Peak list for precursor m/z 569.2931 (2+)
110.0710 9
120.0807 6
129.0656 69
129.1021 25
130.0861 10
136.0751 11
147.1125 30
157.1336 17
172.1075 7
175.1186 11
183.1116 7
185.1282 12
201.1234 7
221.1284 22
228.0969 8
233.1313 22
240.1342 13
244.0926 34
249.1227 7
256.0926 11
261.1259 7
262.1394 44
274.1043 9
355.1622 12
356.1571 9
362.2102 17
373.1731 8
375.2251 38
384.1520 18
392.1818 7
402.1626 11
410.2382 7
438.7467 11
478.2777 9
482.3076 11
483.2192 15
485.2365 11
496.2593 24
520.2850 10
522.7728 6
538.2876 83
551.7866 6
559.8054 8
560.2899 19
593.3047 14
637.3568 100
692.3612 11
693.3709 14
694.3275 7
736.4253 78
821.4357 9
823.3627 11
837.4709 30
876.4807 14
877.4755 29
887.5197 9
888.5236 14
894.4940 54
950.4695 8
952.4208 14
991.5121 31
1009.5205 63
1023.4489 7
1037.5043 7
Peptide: GAN(deam)GTVVYLDK [99%]
Formula: C50H80N12O18
Calculated monoisotopic mass: 1136.5714 Da
Mass error: +0.3 ppm
Explained intensity: 72%
Backbone bonds with an ion: 9 of 10
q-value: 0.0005
Stretches of unproven order: G1-A2
Labelled peaks: 637.3568: y5, 538.2876: y4, 736.4253: y6, 129.0656: b2, 1009.5205: y9, 894.4940: y8, 262.1394: y2, 375.2251: y3, 244.0926: b3, 991.5121: y9-H2O, 147.1125: y1, 837.4709: y7, 877.4755: y8-NH3, 129.1021: y1-H2O, 496.2593: y9-H2O 2+, 560.2899: precursor-H2O 2+, 384.1520: b5-H2O, 362.2102: int. VVY, 483.2192: b6-H2O, 876.4807: y8-H2O, 402.1626: b5, 438.7467: y8-H2O 2+, 136.0751: immonium Y, 256.0926: int. N(deam)GT-H2O, 130.0861: y1-NH3, 274.1043: int. N(deam)GT, 373.1731: int. N(deam)GTV, 410.2382: y7-H2O 2+, 201.1234: int. TV, 392.1818: int. YLD, 183.1116: int. TV-H2O

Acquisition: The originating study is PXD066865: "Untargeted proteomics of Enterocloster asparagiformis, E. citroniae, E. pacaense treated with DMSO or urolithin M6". Conditions of this sample: material: cell lysate; treatment: vehicle (DMSO); time: 4 h. The proteins had been digested by trypsin. Note that the instrument was Orbitrap Fusion.